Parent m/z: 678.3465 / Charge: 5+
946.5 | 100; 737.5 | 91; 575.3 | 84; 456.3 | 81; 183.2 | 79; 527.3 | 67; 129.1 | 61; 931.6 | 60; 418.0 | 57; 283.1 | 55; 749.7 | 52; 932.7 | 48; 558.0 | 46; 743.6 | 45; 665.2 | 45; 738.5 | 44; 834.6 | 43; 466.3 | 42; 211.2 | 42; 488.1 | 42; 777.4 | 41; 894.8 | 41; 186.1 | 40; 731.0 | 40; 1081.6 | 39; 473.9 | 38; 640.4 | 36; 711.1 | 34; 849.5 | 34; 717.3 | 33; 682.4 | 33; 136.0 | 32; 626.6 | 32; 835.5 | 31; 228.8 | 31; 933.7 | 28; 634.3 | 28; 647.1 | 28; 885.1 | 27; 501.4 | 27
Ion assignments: no assignments
Peptide: not identified
Observed mass: 3386.696 Da

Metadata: Taxon: Mus musculus. Instrument for these spectra: Orbitrap Fusion Lumos. Fragment tolerance: 0.5 m/z.